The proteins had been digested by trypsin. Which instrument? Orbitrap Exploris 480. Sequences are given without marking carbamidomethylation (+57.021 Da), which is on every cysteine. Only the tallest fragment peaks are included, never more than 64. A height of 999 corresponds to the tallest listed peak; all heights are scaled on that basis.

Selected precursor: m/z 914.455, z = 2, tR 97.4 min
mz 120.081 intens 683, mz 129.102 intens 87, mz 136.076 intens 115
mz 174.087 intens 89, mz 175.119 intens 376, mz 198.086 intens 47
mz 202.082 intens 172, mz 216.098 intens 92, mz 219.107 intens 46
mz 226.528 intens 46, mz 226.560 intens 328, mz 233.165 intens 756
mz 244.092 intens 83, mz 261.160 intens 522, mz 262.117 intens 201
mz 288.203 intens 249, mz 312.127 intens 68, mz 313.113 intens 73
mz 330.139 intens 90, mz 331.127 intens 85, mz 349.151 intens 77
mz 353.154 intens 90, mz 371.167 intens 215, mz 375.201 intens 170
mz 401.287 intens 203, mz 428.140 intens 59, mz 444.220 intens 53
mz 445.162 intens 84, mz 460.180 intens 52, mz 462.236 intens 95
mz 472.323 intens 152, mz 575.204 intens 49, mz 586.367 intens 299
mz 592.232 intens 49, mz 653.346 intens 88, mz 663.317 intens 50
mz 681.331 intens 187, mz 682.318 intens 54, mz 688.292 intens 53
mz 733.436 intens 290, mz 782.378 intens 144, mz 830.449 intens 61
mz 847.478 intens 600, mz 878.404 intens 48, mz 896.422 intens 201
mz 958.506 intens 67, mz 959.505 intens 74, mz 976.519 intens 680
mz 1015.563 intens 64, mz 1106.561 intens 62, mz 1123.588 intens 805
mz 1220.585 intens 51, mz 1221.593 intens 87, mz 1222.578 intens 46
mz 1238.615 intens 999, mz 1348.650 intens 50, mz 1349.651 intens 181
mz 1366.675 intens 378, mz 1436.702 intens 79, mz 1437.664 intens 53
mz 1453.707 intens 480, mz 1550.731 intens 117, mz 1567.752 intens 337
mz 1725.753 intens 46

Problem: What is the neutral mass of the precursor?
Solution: The calculation (m/z − 1.00728) × 2 returns 1826.895 Da.

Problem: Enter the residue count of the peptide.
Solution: A total of 15 residues.

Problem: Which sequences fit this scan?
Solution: {"LFNSQDFENFNALLR": "99%"}

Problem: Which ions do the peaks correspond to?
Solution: 1238.615 [y10]; 1123.588 [y9]; 233.165 [a2]; 120.081 [immonium F]; 976.519 [y8]; 847.478 [y7]; 261.160 [b2]; 1453.707 [y12]; 1366.675 [y11]; 175.119 [y1]; 1567.752 [y13]; 586.367 [y5]; 733.436 [y6]; 288.203 [y2]; 401.287 [y3]; 262.117 [int(FN)]; 1349.651 [y11-NH3]; 202.082 [int(NS)]; 375.201 [b3]; 472.323 [y4]; 1550.731 [y13-NH3]; 462.236 [b4]; 216.098 [int(SQ)]; 330.139 [int(NSQ)]; 174.087 [int(NS-CO)]; 1221.593 [y10-NH3]; 331.127 [int(SQD)]; 244.092 [int(QD)]; 349.151 [int(FNS)]; 959.505 [y8-H2O isotope]; 313.113 [int(SQD-H2O)]; 312.127 [int(NSQ-H2O)]; 958.506 [y8-H2O]; 1106.561 [y9-NH3]; 830.449 [y7-NH3]; 688.292 [b6-NH3]; 444.220 [b4-H2O]; 198.086 [int(SQ-H2O)]

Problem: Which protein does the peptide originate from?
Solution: Uncharacterized protein (Ferpe_1032, H9UC97), residues 12 to 26.

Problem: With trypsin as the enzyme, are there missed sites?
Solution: There are none.

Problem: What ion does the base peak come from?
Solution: m/z 1238.615 is y10: the last 10 residues (DFENFNALLR), charge 1+.